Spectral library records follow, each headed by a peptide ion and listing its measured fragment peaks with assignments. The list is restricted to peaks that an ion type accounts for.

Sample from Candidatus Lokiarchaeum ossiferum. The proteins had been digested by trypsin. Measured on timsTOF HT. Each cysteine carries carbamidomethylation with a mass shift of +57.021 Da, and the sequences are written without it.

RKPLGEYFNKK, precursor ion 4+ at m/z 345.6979
275.205:34 "y2"
389.249:100 "y3"
467.344:24 "a4"
495.339:45 "b4"
536.324:21 "y4"
552.368:23 "b5"
653.409:54 "a6"
681.400:58 "b6"
699.382:26 "y5"
707.341:27 "int(PLGEYF)"
Confidence in the match: secure, 99%

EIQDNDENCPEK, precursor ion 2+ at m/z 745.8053
225.124:13 "b2-H2O"
371.187:15 "b3"
373.207:96 "y3"
468.204:13 "b4-H2O"
533.241:74 "y4"
615.742:37 "y10-H2O++"
624.739:45 "y10++"
625.245:66 "y10++ iso1"
647.279:43 "y5"
737.297:24 "precursor-NH3++"
758.313:15 "y6-H2O"
776.320:44 "y6"
891.340:33 "y7"
1005.392:14 "y8"
1120.424:100 "y9"
Confidence in the match: secure, 99%

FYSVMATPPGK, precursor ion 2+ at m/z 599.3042
270.145:5 "int(ATP)"
283.141:26 "a2"
311.138:24 "b2"
380.156:14 "b3-H2O"
398.174:7 "b3"
398.240:99 "y4"
479.227:17 "b4-H2O"
481.272:9 "y5-H2O"
499.283:22 "y5"
570.327:26 "y6"
701.365:81 "y7"
782.357:5 "b7-H2O"
800.436:28 "y8"
869.451:10 "y9-H2O"
887.463:100 "y9"
1050.521:6 "y10"
Confidence in the match: secure, 99%